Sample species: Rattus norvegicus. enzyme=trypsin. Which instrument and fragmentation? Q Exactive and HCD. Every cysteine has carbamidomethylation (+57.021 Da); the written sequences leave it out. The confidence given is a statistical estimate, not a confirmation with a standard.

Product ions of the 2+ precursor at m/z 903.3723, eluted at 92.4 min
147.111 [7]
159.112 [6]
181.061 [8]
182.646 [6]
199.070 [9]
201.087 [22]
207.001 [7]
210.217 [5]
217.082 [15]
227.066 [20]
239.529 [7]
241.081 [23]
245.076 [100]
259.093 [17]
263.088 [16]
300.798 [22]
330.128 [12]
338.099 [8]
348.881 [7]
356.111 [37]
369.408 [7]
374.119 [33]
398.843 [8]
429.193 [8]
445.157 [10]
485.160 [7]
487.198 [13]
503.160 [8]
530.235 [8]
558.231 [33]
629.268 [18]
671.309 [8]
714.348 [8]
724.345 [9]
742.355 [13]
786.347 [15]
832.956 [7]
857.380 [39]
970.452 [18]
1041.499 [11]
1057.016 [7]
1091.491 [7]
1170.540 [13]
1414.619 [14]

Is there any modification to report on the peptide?
No.

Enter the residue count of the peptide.
It contains 16 residues.

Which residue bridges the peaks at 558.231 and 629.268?
A residue mass of 71.037, that of alanine (A), matches the observed gap of 71.037.

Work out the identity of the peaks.
  263.088 y2 +ED
  558.231 b5
  629.268 b6 +A
  742.355 b7 +L
  857.380 b8 +D
  970.452 b9 +L
  1041.499 b10 +A
  1170.540 b11 +E
  1414.619 b13 +ED
  245.076 y2-H2O
  374.119 y3-H2O
  724.345 b7-H2O
  530.235 a5
  201.087 internal AE
  241.081 internal EE-H2O
  259.093 internal EE
  330.128 internal AEE
  429.193 internal DLAE
  445.157 internal AEED
  487.198 internal PCTQ
  503.160 internal EEDE

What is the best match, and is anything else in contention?
  APCTQALDLAEEDEED - 0.99

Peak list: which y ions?
y2.

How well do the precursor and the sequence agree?
Expected m/z 903.3727; deviation -0.5 ppm.

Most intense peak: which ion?
m/z: 245.076 | Ion: y2-H2O | Description: the last 2 residues (ED), charge 1+ after loss of water